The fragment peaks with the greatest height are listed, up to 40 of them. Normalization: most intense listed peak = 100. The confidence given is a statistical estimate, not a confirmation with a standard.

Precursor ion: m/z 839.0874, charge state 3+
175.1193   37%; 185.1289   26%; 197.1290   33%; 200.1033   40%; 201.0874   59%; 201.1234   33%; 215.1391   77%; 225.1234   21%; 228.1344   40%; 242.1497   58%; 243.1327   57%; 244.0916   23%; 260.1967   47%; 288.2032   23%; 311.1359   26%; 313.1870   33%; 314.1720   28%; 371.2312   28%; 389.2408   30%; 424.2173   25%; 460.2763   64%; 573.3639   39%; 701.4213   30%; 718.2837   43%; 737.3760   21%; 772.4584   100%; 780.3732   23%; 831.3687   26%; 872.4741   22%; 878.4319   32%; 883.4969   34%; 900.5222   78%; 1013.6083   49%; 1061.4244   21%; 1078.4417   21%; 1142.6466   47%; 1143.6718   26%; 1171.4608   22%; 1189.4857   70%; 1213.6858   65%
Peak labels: 260.1967 = y(2) +LK, 389.2408 = y(3) +E, 460.2763 = y(4) +A, 573.3639 = y(5) +I, 701.4213 = y(6) +Q, 772.4584 = y(7) +A, 900.5222 = y(8) +Q, 1013.6083 = y(9) +L, 1142.6466 = y(10) +E, 1213.6858 = y(11) +A, 243.1327 = b(2) +LE, 718.2837 = b(7), 831.3687 = b(8) +L, 1061.4244 = b(10) +S[Formyl]D, 1189.4857 = b(11) +Q, 371.2312 = y(3)-H2O, 883.4969 = y(8)-NH3, 225.1234 = b(2)-H2O, 1171.4608 = b(11)-H2O, 215.1391 = a(2), 185.1289 = int. IA, 200.1033 = int. QA, 201.0874 = int. AE, 242.1497 = int. QI, 244.0916 = int. DQ, 313.1870 = int. QIA, 314.1720 = int. IAE
Ranking: {"LEGDSTDLS[Formyl]DQIAELQAQIAELK": "85%"}
Precursor mass error: +2.6 ppm; Intensity explained: 77%; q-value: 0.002; Source protein: Myosin-9 (MYH9, P35579); Position in protein: 1053-1075; Species: Homo sapiens; Stretches of unproven order: L1-E2, G3-D7, S9-D10, L22-K23

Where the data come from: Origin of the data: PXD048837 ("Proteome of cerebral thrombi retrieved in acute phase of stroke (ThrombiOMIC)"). Source species: Homo sapiens. Thrombi homogenized in urea/thiourea/DDM/DTT lysis buffer, 100 µg protein short-run on urea PAGE, gel cut at 40 kDa, in-gel trypsin digestion; nanoLC (EASY-Spray C18, 120 min gradient) on Q Exactive Plus, label-free DDA. Conditions of this sample: material: cerebral thrombus; clinical group: acute ischemic stroke with large vessel occlusion; treatment: mechanical thrombectomy; extract: gel portion 130-40 kDa, in-gel tryptic digest. Protease used: trypsin. Dissociation method: HCD.